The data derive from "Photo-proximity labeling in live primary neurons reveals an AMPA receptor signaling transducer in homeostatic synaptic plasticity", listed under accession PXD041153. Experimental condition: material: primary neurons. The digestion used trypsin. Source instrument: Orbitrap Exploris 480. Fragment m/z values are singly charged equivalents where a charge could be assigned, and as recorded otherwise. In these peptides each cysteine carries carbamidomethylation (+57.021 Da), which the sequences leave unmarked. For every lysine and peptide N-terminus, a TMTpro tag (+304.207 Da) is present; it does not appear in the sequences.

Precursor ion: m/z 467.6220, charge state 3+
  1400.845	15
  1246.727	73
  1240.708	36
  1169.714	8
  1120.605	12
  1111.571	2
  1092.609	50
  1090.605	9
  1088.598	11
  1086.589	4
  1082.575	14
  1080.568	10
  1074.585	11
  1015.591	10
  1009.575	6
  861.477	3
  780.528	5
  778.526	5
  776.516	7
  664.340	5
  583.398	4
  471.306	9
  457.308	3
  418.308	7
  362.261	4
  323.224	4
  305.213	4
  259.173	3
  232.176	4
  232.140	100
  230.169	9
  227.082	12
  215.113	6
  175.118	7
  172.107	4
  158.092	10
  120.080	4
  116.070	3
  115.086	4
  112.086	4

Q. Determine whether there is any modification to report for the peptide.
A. The answer is no.

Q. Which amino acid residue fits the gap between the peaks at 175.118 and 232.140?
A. The match is glycine (G): gap 57.022, residue mass 57.021.

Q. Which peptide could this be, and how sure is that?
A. KGFIDGR, probability 95%

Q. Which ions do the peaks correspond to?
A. 112.086 (immonium R-17); 120.080 (immonium F); 158.092 (y1-17); 175.118 (y1); 215.113 (y2-17); 232.140 (y2); 305.213 (cleaved tag); 471.306 (b3^2); 664.340 (y6); 1169.714 (b5); 1400.845 (prec)